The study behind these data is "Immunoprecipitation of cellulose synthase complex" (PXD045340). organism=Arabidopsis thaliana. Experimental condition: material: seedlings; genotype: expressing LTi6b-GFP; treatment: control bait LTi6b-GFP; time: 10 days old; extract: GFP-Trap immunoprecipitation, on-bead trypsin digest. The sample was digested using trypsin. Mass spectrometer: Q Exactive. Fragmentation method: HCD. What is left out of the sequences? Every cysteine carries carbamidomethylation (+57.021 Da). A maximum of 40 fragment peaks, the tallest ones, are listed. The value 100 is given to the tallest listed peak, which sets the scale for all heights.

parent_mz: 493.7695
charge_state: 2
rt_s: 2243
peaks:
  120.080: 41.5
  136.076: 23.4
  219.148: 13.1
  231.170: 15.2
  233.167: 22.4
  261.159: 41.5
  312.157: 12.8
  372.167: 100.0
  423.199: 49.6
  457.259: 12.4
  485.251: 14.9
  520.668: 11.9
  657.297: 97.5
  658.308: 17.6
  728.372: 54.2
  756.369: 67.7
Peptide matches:
#1 YAHIGDVIV: 0.99
Calculated mass: 985.5233 Da; Intensity explained: 73%; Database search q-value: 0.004; Protein's organism: Arabidopsis thaliana; Precursor neutral mass: 985.524 Da; Termini: one end was not made by the enzyme; Stretches of unproven order: Y1-H3, G5-D6, I8-V9
Fragment ions:
y2: 231.170
b3: 372.167
b4: 485.251
b6: 657.297
b7: 756.369
a4: 457.259
a7: 728.372
int HIGD: 423.199
imm(Y): 136.076